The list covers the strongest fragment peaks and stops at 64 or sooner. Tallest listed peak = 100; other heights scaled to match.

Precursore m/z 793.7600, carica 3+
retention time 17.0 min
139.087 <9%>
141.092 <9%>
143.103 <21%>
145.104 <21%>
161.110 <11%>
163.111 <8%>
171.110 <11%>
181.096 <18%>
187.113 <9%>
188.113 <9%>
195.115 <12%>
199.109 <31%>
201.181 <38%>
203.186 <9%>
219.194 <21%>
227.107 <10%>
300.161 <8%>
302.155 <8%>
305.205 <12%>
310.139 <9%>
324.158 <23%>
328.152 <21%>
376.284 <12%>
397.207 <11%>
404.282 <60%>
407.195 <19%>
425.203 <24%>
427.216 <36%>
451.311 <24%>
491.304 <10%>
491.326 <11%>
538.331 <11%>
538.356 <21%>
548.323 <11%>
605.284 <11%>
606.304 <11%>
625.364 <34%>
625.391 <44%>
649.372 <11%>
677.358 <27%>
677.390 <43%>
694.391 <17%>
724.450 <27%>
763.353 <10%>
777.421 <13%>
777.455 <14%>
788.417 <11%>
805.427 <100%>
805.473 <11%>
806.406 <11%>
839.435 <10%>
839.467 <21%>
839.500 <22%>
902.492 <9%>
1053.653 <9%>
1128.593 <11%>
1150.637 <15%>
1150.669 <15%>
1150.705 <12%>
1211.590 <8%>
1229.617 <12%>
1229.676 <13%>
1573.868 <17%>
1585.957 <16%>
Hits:
#1 (itraq8)-VSGEQPPETPTIDVSSK(itraq8) (99%)
Mods: an iTRAQ 8-plex tag on the N-terminus and an iTRAQ 8-plex tag on K17
Formula: C89[13C]14H171N25[15N]2O36
Calculated monoisotopic mass: 2378.2790 Da
Mass error: -8.8 ppm
Intensity explained: 43%
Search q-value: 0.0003
Observed mass: 2378.258 Da
Marked peaks:
| m/z | ion |
|---|---|
| 805.427 | b5 |
| 404.282 | b1 |
| 625.391 | y3 |
| 677.390 | b4 |
| 724.450 | y4 |
| 451.311 | y1 |
| 425.203 | int(PPET) |
| 324.158 | int(PPE) |
| 839.467 | y5 |
| 328.152 | int(PET) |
| 538.356 | y2 |
| 1150.669 | y8 |
| 376.284 | a1 |
| 1229.617 | b9 |
| 1128.593 | b8 |
| 788.417 | b5-NH3 |
| 491.304 | b2 |
| 310.139 | int(PET-H2O) |
| 902.492 | b6 |

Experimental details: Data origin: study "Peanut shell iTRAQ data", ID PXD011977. The analysed material came from Arachis hypogaea. Sample details: run type: fraction series; material: shell; extract: high-pH reversed-phase peptide fraction; itraq channels: mixed treatment conditions. The enzyme used for digestion was trypsin. The experiment used TripleTOF 5600 as its mass spectrometer.